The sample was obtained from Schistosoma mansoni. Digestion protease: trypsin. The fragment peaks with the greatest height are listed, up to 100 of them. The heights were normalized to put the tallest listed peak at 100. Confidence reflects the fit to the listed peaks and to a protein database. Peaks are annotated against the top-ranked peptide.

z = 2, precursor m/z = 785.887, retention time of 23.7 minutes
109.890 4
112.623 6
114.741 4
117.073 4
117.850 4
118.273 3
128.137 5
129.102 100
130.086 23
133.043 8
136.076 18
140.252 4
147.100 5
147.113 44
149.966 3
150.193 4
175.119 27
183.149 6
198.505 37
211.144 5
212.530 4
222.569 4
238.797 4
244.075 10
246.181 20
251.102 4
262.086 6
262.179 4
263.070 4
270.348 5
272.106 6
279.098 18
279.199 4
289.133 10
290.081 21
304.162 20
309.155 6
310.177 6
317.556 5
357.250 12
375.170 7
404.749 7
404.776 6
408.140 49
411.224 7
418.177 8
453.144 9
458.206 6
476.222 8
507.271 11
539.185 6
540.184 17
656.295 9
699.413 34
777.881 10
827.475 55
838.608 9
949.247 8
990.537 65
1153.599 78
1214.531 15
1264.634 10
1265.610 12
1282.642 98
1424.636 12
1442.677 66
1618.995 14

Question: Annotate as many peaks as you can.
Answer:
147.113,y1
357.250,y3
699.413,y6
827.475,y7
990.537,y8
1153.599,y9
1282.642,y10
1442.677,y11
289.133,b2
418.177,b3
1214.531,b9
656.295,b10++
129.102,y1-H2O
130.086,y1-NH3
1264.634,y10-H2O
1265.610,y10-NH3
272.106,b2-NH3
183.149,int PI-CO
211.144,int PI
262.086,int C(cam)E-CO
290.081,int C(cam)E
453.144,int C(cam)EY
133.043,imm C(cam)
136.076,imm Y

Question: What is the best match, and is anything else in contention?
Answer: KC(cam)EYYQGREPIK [99%]